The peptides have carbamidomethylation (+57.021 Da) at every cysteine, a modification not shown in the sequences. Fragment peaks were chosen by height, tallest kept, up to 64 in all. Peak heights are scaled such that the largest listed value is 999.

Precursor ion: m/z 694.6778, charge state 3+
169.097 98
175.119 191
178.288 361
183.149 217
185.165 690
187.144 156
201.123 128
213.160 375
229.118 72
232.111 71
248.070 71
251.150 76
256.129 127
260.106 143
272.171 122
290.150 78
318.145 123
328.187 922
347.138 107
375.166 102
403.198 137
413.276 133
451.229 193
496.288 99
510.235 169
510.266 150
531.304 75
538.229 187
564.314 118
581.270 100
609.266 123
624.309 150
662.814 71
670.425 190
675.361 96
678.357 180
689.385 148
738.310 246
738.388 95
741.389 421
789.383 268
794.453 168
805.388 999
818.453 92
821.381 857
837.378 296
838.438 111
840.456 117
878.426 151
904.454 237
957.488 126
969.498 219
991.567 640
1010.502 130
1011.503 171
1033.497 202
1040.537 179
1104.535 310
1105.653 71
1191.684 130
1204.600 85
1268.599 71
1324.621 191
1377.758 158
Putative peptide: LVDLPGYGYAEVPEEM(+15.99)KR
Confidence: high, 99%
PTMs: oxidation on M16 | Chemical formula: C93H144N22O30S | Monoisotopic mass: 2081.0139 Da | Precursor error: -1.1 ppm | Backbone bonds with an ion: 10 of 17 | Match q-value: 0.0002 | Protein's organism: Escherichia coli | Neutral mass: 2081.012 Da
Peak assignments: y6 at 805.39, b3 at 328.19, y14++ at 821.38, a2 at 185.17, y6-CH4SO at 741.39, b2 at 213.16, y9 at 1104.54, y14-CH4SO++ at 789.38, y7 at 904.45, y8-CH4SO at 969.50, y8 at 1033.50, y1 at 175.12, y11 at 1324.62, internal-PGYGY at 538.23, y9-CH4SO at 1040.54, y6++ at 403.20, internal-PGYGYA at 609.27, internal-PGY at 318.15, y7-CH4SO at 840.46, internal-PGYG at 375.17, y4++ at 290.15, y11++ at 662.81

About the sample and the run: Source species: Escherichia coli. Anti-FLAG pulldown with TEV elution; sulfo-SDA crosslinking (50-1000 µM) with UV stimulation at 365 nm; LysC/trypsin digestion; Superdex peptide SEC fractionation; nanoLC on 50 cm EASY-Spray C18; Orbitrap Fusion Lumos DDA with HCD; xiSEARCH. Recorded for this sample: run type: fraction series; strain: K12; material: affinity pull-down eluate from cell lysate; genotype: SPA-tagged nusG; treatment: anti-FLAG pull-down, bait NusG; extract: sulfo-SDA crosslinked tryptic peptides, peptide size exclusion fraction; fraction: SEC fraction 08. The peptides come from proteins digested with trypsin. What were the spectra measured on? Orbitrap Fusion Lumos.